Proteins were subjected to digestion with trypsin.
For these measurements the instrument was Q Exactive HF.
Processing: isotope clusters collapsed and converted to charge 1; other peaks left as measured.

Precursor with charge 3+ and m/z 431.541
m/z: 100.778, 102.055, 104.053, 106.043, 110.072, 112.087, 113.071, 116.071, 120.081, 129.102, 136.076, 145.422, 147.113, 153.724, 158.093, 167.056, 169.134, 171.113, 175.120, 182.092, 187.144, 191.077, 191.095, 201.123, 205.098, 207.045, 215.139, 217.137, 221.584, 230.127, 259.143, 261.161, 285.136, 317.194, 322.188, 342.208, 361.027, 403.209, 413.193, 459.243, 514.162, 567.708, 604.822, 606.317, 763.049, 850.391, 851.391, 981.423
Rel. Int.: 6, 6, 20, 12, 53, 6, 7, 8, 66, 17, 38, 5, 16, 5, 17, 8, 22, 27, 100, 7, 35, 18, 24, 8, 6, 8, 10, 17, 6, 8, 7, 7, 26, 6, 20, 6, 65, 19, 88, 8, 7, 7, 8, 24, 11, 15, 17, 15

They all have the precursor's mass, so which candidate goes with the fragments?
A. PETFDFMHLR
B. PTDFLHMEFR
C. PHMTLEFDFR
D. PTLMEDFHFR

Selected: D, PTLMEDFHFR.

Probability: 0.98
What each peak is:
mz,ion
175.12,y1
120.08,imm. F
110.07,imm. H
171.11,a2
606.32,y4
322.19,y2
104.05,imm. M
158.09,y1-NH3
981.42,y7
850.39,y6
230.13,y3 2+
459.24,y3
112.09,imm. R-NH3
102.06,imm. E